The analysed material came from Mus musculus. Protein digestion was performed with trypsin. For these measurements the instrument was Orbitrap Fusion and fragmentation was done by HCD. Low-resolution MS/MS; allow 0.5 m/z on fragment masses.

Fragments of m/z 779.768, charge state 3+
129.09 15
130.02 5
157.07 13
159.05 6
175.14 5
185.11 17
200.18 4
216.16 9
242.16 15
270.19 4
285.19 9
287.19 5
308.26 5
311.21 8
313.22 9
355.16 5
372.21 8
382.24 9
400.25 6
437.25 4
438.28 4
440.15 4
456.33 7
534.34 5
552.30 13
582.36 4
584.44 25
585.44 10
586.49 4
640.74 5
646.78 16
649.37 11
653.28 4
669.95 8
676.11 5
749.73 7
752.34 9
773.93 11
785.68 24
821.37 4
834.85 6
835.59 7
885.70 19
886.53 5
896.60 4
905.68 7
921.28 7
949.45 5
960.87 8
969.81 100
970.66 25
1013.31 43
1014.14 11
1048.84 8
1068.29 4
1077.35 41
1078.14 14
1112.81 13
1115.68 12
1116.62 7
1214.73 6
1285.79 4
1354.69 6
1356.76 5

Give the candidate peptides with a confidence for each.
1. LAGASPATVAAAAAVGSGSKDPLARK 99%

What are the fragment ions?
  969.81 y21++
  1013.31 y22++
  1077.35 y24++
  584.44 y5
  785.68 y17++
  885.70 y19++
  185.11 b2
  646.78 y21+++
  129.09 y1-H2O
  242.16 b3
  157.07 a2 or b4++
  1112.81 y25++
  1115.68 y11
  773.93 precursor-H2O+++
  585.44 y5 M+1
  313.22 b4
  285.19 y2-H2O or a4
  382.24 b5-H2O
  669.95 y14-H2O++ or y22-H2O+++
  372.21 a5
  1048.84 y23++
  921.28 y20++
  1116.62 y11 M+1
  400.25 b5
  1214.73 y12
  1356.76 y14
  1285.79 y13
  896.60 y8-H2O
  1068.29 y24-H2O++

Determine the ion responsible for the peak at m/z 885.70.
The m/z 885.70 peak is y19++, meaning the last 19 residues (TVAAAAAVGSGSKDPLARK), charge 2+.

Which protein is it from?
Protein flightless-1 homolog (Flii, Q9JJ28), residues 402 to 427.

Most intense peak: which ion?
m/z 969.81 = y21++; the last 21 residues (PATVAAAAAVGSGSKDPLARK), charge 2+.